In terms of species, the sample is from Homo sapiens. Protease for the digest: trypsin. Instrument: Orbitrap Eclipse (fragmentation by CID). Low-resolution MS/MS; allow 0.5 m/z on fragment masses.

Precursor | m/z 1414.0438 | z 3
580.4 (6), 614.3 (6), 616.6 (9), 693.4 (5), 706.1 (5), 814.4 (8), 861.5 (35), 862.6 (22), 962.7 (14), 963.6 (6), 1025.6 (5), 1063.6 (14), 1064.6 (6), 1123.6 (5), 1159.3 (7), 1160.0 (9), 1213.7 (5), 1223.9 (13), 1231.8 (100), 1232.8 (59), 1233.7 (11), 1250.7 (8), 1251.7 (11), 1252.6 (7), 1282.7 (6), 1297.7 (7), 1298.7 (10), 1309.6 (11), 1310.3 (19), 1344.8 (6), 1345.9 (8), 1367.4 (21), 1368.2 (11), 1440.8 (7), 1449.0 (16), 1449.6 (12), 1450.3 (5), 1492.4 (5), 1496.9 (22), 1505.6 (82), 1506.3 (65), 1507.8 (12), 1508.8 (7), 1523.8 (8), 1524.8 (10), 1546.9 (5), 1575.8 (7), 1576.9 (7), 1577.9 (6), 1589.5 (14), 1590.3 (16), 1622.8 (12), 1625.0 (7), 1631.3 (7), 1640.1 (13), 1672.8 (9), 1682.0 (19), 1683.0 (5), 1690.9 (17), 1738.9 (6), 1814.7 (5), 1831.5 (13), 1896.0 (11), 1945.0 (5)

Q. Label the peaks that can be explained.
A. 580.4 = y_2, 614.3 = b_3, 616.6 = y_9++, 693.4 = y_3, 814.4 = b_5, 861.5 = y_5, 862.6 = y_5 iso1, 962.7 = y_6 or y_15++, 1063.6 = y_7, 1064.6 = y_7 iso1, 1159.3 = b_20++, 1213.7 = y_9-H2O, 1223.9 = b_21++, 1231.8 = y_9, 1232.8 = y_9 iso1, 1251.7 = y_21++, 1297.7 = b_10, 1309.6 = b_23++, 1344.8 = y_10, 1367.4 = b_24++, 1449.0 = b_25++, 1505.6 = b_26++, 1507.8 = y_11, 1508.8 = y_11 iso1, 1523.8 = b_12, 1589.5 = b_28++, 1622.8 = y_12, 1625.0 = b_13, 1640.1 = b_29++

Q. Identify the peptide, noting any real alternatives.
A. [TMTpro]-GHDLSPLASDILTNTSGSMDEGDDYLPATTPALEK[TMTpro] (99%)

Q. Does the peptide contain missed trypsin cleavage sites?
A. No missed cleavages.

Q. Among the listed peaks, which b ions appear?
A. b3, b5, b10, b12, b13, b20, b21, b23, b24, b25, b26, b28 and b29.

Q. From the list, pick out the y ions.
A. y2, y3, y5, y7, y9, y10, y11, y12 and y21.